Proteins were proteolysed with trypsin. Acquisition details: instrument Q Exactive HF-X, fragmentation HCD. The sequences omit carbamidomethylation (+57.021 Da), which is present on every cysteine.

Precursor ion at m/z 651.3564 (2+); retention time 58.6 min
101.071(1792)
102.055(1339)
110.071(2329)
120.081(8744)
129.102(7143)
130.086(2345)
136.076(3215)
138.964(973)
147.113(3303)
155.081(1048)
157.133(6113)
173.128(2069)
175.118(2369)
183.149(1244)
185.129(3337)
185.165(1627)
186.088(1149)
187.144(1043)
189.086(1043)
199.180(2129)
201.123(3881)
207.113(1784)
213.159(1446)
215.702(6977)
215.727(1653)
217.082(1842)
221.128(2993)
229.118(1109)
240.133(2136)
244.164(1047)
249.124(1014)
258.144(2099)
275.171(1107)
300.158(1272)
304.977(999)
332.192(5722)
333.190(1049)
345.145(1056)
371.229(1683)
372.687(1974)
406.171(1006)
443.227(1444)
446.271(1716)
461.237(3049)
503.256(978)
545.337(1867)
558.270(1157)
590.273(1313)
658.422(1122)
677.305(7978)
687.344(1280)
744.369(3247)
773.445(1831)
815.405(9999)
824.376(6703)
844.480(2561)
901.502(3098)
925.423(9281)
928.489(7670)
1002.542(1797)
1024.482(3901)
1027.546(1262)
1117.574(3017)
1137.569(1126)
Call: ALDTGADIVITGR (0.99)
PTMs: none
Molecular formula: C55H96N16O20
Precursor mass error: -0.3 ppm
Matched intensity: 18%
Bond coverage: 10 of 12
Neutral mass: 1300.698 Da
Order taken from the database: A1-L2, T11-G12
Annotation: {"a2": 157.133, "y1": 175.118, "b2": 185.129, "b3": 300.158, "y3": 333.190, "y4": 446.271, "y5": 545.337, "y6": 658.422, "y7": 773.445, "y8": 844.480, "y9": 901.502, "y10": 1002.542, "y11": 1117.574}